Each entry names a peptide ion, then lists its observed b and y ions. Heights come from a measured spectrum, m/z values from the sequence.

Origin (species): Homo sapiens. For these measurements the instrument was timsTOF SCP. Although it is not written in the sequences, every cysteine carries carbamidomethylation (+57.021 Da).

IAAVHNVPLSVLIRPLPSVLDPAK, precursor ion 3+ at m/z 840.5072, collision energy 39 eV
256.166:70 "b3"
315.203:55 "y3"
355.234:46 "b4"
430.230:51 "y4"
492.293:57 "b5"
543.314:61 "y5"
596.856:76 "y11²⁺"
606.336:43 "b6"
607.866:5 "b12²⁺"
664.408:23 "b13²⁺"
705.404:45 "b7"
709.940:100 "y13²⁺"
742.459:59 "b14²⁺"
908.059:51 "y17²⁺"
915.541:25 "b9"
1014.614:10 "y19²⁺"
1083.144:51 "y20²⁺"
1103.160:45 "b21²⁺"
1132.678:37 "y21²⁺"

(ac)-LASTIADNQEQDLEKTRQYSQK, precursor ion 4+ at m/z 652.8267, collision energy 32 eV
314.171:46 "b3"
415.219:100 "b4"
528.303:40 "b5"
599.340:54 "b6"
653.325:89 "y5"
809.426:38 "y6"
890.945:70 "y14²⁺"
900.437:56 "b16²⁺"
1005.480:58 "y16²⁺"

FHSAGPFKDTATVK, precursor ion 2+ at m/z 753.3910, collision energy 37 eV
347.229:94 "y3"
372.167:68 "b3"
418.266:56 "y4"
762.436:100 "y7"
872.441:72 "b8"

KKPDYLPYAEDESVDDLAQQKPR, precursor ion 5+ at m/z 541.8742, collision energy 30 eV
272.172:43 "y2"
364.214:82 "y6²⁺"
373.216:94 "b6²⁺"
400.267:39 "y3"
420.756:83 "y7²⁺"
469.277:26 "b4"
503.274:78 "b8²⁺"
528.325:55 "y4"
535.783:57 "y9²⁺"
538.792:30 "b9²⁺"
585.317:69 "y10²⁺"
628.833:35 "y11²⁺"
632.340:20 "b5"
656.384:47 "y5"
660.827:44 "b11²⁺"
693.355:56 "y12²⁺"
725.348:52 "b12²⁺"
727.421:100 "y6"
745.424:19 "b6"
750.868:40 "y13²⁺"
840.505:25 "y7"
955.532:17 "y8"
1005.540:35 "b8"
1070.559:31 "y9"
1076.578:30 "b9"
1169.627:41 "y10"

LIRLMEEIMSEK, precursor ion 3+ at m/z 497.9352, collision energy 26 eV
276.155:45 "y2"
363.187:28 "y3"
378.725:57 "b6²⁺"
383.277:100 "b3"
494.228:66 "y4"
607.312:55 "y5"
627.401:32 "b5"
633.315:82 "y10²⁺"
736.355:60 "y6"
756.444:62 "b6"
865.397:60 "y7"
885.486:6 "b7"
998.570:62 "b8"
1216.643:6 "b10"

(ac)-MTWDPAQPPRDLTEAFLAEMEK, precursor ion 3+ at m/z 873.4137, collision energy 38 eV
469.736:59 "y8²⁺"
584.781:85 "y10²⁺"
776.367:39 "b13²⁺"
867.428:52 "y7"
876.406:82 "b15²⁺"
938.465:41 "y8"
1067.508:64 "y9"
1079.528:100 "y19²⁺"

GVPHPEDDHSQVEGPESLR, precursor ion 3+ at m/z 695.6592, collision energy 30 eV
254.150:62 "b3"
375.235:50 "y3"
391.209:79 "b4"
492.712:58 "b9²⁺"
600.257:100 "b11²⁺"
601.330:83 "y5"
649.792:51 "b12²⁺"
658.352:78 "y6"
677.323:72 "y12²⁺"
714.313:74 "b13²⁺"
732.331:32 "b7"
742.824:57 "b14²⁺"
787.394:58 "y7"
799.358:36 "y14²⁺"
847.884:84 "y15²⁺"
886.463:45 "y8"
964.940:78 "y17²⁺"
984.417:36 "b9"
1014.521:62 "y9"

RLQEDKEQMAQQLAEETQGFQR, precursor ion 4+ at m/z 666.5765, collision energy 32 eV
303.178:24 "y2"
398.251:31 "b3"
450.233:19 "b7²⁺"
450.246:22 "y3"
497.733:45 "y8²⁺"
507.267:38 "y4"
514.262:71 "b8²⁺"
527.294:23 "b4"
579.782:38 "b9²⁺"
615.301:100 "b10²⁺"
635.326:40 "y5"
642.321:25 "b5"
679.330:38 "b11²⁺"
736.374:26 "y6"
743.359:88 "b12²⁺"
770.416:21 "b6"
799.901:83 "b13²⁺"
818.891:33 "y14²⁺"
835.420:12 "b14²⁺"
865.416:18 "y7"
899.458:14 "b7"
899.941:30 "b15²⁺"
947.442:14 "y16²⁺"
964.463:29 "b16²⁺"
994.459:38 "y8"
1011.489:20 "y17²⁺"
1027.517:51 "b8"
1065.496:17 "y9"
1107.526:30 "b19²⁺"

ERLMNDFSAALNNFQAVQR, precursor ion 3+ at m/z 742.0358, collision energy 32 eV
303.178:100 "y2"
380.176:97 "b6²⁺"
399.235:38 "b3"
402.246:62 "y3"
431.730:67 "y7²⁺"
453.711:86 "b7²⁺"
473.283:30 "y4"
530.276:62 "b4"
532.745:84 "b9²⁺"
568.264:90 "b10²⁺"
601.342:69 "y5"
624.806:43 "b11²⁺"
681.827:81 "b12²⁺"
748.410:63 "y6"
759.345:52 "b6"
812.383:72 "b14²⁺"
862.453:48 "y7"
876.412:70 "b15²⁺"
906.414:46 "b7"
911.931:52 "b16²⁺"
961.465:54 "b17²⁺"
976.496:50 "y8"
993.446:65 "b8"
1025.494:6 "b18²⁺"
1064.483:65 "b9"
1135.520:56 "b10"
1160.617:63 "y10"

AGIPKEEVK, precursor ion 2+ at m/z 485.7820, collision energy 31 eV
246.181:6 "y2"
375.224:10 "y3"
504.266:30 "y4"
596.340:11 "b6"
632.361:12 "y5"
725.383:7 "b7"
729.414:100 "y6"
824.451:10 "b8"
842.498:3 "y7"
899.520:13 "y8"

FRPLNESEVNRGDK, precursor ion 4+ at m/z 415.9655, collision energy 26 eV
295.156:74 "y5²⁺"
344.690:89 "y6²⁺"
452.728:100 "y8²⁺"
475.262:40 "y4"
514.314:56 "b4"
574.271:67 "y10²⁺"
589.305:56 "y5"
628.357:77 "b5"
688.374:46 "y6"
817.416:40 "y7"